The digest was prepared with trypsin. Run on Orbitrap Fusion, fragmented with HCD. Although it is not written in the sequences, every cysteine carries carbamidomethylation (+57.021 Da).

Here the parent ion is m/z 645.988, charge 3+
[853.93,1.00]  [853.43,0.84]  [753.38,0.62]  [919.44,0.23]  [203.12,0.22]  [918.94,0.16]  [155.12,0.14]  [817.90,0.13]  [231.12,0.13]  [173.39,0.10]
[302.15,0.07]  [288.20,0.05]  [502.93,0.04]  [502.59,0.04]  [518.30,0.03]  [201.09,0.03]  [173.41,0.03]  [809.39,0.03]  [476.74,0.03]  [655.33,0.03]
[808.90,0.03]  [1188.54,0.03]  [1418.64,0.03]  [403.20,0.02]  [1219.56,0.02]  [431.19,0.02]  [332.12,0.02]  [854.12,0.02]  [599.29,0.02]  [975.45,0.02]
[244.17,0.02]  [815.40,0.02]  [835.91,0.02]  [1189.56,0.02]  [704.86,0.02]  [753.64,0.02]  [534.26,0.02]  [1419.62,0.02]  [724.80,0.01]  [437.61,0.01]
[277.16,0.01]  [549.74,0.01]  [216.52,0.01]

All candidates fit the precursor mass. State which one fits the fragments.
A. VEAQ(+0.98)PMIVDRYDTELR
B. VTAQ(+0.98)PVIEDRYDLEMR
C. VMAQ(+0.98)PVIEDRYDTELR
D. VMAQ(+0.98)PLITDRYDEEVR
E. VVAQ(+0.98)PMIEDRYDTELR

Answer: C

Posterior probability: 0.99
Peak labels:
853.93	y14²⁺ 13C
853.43	y14²⁺
753.38	y12²⁺
919.44	y15²⁺ 13C
203.12	a2
918.94	y15²⁺
817.90	y13²⁺
231.12	b2
302.15	b3
288.20	y2
518.30	y4
201.09	int(AQ(+0.98))
809.39	y13-NH3²⁺
476.74	y7²⁺
655.33	y10²⁺
808.90	y13-H2O²⁺
1418.64	b12
403.20	a4
431.19	b4
332.12	int(MAQ(+0.98))
704.86	y11²⁺
534.26	y8²⁺